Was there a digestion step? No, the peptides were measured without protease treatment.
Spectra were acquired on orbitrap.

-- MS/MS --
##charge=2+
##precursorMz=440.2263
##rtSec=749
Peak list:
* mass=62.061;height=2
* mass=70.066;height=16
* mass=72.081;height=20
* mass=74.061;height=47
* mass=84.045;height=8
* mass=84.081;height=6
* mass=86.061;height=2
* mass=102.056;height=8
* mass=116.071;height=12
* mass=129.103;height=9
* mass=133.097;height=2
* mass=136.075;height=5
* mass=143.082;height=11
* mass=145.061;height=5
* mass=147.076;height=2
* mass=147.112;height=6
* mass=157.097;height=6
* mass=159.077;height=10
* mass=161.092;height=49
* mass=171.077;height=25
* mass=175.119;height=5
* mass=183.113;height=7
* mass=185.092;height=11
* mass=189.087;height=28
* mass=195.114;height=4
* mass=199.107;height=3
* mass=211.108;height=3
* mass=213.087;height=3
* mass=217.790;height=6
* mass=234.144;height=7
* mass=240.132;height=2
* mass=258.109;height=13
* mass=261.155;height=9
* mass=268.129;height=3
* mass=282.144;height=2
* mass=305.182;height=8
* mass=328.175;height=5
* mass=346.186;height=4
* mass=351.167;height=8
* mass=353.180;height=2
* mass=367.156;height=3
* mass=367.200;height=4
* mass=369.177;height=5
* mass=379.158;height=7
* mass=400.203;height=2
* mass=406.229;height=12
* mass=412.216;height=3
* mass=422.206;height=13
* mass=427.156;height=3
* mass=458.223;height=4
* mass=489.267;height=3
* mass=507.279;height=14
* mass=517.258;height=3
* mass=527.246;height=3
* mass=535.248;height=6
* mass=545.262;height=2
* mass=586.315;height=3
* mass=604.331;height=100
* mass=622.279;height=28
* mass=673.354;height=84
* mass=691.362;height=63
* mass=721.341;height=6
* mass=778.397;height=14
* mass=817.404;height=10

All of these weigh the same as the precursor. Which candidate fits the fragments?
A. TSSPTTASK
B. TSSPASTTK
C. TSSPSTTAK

Choose A, TSSPTTASK. The matched b and y ions number 10 for A, 7 for B and 7 for C.

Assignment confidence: 99%
Explained peaks:
ion	m/z
Imm-P	70.066
a1+	74.061
Imm-K-NH3	84.081
y1-H2O+	129.103
y1+	147.112
internal SP-CO	157.097
internal AS	159.077
a2+	161.092
b2-H2O+	171.077
internal SP	185.092
b2+	189.087
internal PT	199.107
y2+	234.144
b3-H2O+	258.109
y3+	305.182
y7++	346.186
y4+	406.229
internal PTTAS	458.223
y5-H2O+	489.267
y5+	507.279
y6-H2O+	586.315
y6+	604.331
y7-H2O+	673.354
y7+	691.362
y8+	778.397